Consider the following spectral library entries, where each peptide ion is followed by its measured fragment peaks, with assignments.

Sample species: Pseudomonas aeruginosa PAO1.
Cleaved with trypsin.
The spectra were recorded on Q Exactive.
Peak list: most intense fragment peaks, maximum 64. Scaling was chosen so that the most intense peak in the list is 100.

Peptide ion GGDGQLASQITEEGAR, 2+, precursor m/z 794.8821
175.118 [8.8] (y(1))
186.087 [9.4] (int GQ)
229.091 [4.7]
230.076 [11.5] (b(3))
237.122 [7.3]
243.108 [9.0]
265.118 [27.0]
287.099 [18.7] (b(4))
303.176 [21.4] (y(3))
304.124 [8.2]
317.216 [9.8]
378.203 [6.8]
397.144 [7.3] (b(5)-18)
398.128 [6.0] (b(5)-17)
415.153 [6.5] (b(5))
416.286 [10.2]
432.223 [5.7] (y(4))
455.228 [6.9]
472.252 [8.6]
483.217 [6.1]
561.262 [8.1] (y(5))
608.906 [6.3]
662.310 [33.1] (y(6))
775.387 [20.0] (y(7))
903.446 [9.8] (y(8))
912.485 [7.8]
990.481 [93.8] (y(9))
1061.521 [100.0] (y(10))
1075.560 [16.7]
1174.601 [53.8] (y(11))
Posterior probability: 0.99

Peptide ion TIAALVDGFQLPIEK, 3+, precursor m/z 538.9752
159.091 [16.2]
159.113 [18.9]
170.059 [12.4]
175.119 [7.8]
185.129 [7.0] (int IA)
185.165 [9.1]
187.071 [9.8]
187.144 [100.0] (a(2))
211.143 [17.0] (int LP)
215.138 [18.1] (b(2))
240.132 [9.2]
256.165 [14.0] (int IAA)
258.144 [16.0] (y(2)-18)
276.154 [11.9] (y(2))
286.177 [11.7] (b(3))
291.062 [8.7]
301.059 [8.3]
340.188 [15.6]
357.213 [18.3] (b(4))
412.850 [28.2]
486.291 [89.7] (y(4))
515.911 [40.4]
599.373 [19.3] (y(5))
710.405 [17.1] (y(6)-17)
727.431 [13.1] (y(6))
Posterior probability: 0.99

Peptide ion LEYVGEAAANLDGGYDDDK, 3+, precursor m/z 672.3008
157.133 [3.2]
175.119 [7.3]
185.128 [4.4]
186.087 [12.2]
187.071 [3.6]
200.139 [5.7]
201.087 [3.6]
213.159 [3.7]
214.118 [4.9] (int AAA)
215.139 [20.3] (a(2))
226.119 [3.5]
228.134 [4.9]
230.077 [66.5] (int DGG)
231.169 [3.5]
235.143 [12.6]
243.134 [29.8] (b(2))
244.092 [4.1]
246.156 [6.5]
256.165 [19.7]
257.124 [4.1] (int AAN)
258.108 [13.0] (int GEA)
262.140 [24.5] (y(2))
315.167 [15.2]
327.200 [5.4]
329.144 [3.5] (int GEAA)
335.193 [3.8]
343.160 [100.0] (int NLD)
377.165 [13.9] (y(3))
406.197 [7.8] (b(3))
442.229 [36.2]
481.151 [5.3]
492.196 [16.6] (y(4))
601.326 [4.7]
604.302 [12.1]
662.309 [4.5]
662.841 [5.6]
691.331 [5.0] (b(6))
706.331 [4.5]
712.279 [6.5] (y(6))
733.345 [18.8]
747.375 [5.5]
762.361 [5.2] (b(7))
769.299 [49.7] (y(7))
818.415 [13.7]
835.847 [6.4]
866.328 [4.7]
884.323 [33.4] (y(8))
885.315 [22.8]
904.445 [5.0] (b(9))
946.473 [20.6]
1017.514 [13.4]
1018.513 [18.1]
1112.449 [6.2]
1182.492 [5.8] (y(11))
Posterior probability: 0.99

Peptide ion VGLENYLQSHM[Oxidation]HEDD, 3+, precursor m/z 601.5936
155.081 [12.0]
157.097 [71.6] (b(2))
157.133 [18.6]
158.092 [18.0]
171.113 [84.1]
175.119 [56.6]
183.149 [24.7]
197.128 [25.0]
200.140 [19.8]
211.107 [15.7]
211.144 [16.9]
215.138 [60.6]
221.103 [18.5]
226.082 [22.1]
229.154 [22.2]
243.110 [18.3]
243.134 [58.7]
244.092 [100.0]
249.071 [21.8] (y(2))
249.160 [18.8]
250.118 [82.8]
267.115 [88.4]
270.180 [29.5] (b(3))
278.112 [29.7]
295.108 [17.7]
300.154 [21.2] (int GLE)
339.164 [17.2] (int LEN-18)
357.174 [24.6] (int LEN)
389.145 [34.1] (int ENY-18)
407.156 [66.5] (int ENY)
471.746 [22.2]
473.282 [21.1]
482.312 [23.0]
515.173 [72.2] (y(4))
520.240 [21.1] (int LENY)
560.232 [28.9]
564.227 [28.7] (y(9)^2)
577.257 [29.4]
598.209 [19.3] (y(5)-64)
646.255 [25.4]
661.317 [20.7]
662.206 [28.6] (y(5))
670.776 [25.3] (y(11)-64^2)
688.370 [21.3]
702.781 [28.7] (y(11)^2)
703.280 [32.7] (y(11)^2 M+1)
726.801 [20.4]
767.299 [58.8] (y(12)^2)
786.327 [20.3]
820.846 [26.0]
822.301 [74.7] (y(7)-64)
823.314 [27.0]
844.346 [23.7]
852.352 [63.1] (y(14)^2)
886.299 [85.6] (y(7))
933.334 [84.0]
950.361 [27.3] (y(8)-64)
997.327 [65.8] (y(8)-17)
1063.440 [25.2] (y(9)-64)
1064.448 [31.5] (y(9)-64 M+1)
1127.455 [54.0] (y(9))
Posterior probability: 0.99